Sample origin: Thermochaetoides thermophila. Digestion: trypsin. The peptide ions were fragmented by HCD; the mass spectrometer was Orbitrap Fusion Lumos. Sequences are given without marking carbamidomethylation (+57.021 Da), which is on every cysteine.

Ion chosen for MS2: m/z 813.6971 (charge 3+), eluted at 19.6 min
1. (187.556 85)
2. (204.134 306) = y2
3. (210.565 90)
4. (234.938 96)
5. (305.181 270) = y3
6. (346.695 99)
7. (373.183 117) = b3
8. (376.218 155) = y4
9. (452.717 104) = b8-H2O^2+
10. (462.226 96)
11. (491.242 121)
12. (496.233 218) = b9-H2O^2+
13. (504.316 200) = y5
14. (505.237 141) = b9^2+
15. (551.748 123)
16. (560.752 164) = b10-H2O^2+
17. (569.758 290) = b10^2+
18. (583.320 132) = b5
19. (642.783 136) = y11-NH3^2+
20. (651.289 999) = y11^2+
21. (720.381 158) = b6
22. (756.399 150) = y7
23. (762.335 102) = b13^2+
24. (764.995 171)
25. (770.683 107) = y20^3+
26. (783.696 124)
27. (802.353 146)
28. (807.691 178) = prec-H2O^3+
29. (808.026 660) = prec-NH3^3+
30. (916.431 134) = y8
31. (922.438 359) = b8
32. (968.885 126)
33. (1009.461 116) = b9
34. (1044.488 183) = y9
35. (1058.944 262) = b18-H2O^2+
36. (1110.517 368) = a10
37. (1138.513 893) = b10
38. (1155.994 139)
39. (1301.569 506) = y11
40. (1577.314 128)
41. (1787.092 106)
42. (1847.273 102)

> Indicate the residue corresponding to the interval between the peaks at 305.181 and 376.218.
A residue mass of 71.037, that of alanine (A), matches the observed gap of 71.037.

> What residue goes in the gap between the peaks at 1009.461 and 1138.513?
They sit 129.052 apart, and that matches glutamate (E) (residue mass 129.043).

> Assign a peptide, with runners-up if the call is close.
ESRPIHSDSEPCQCHDKATGK 0.99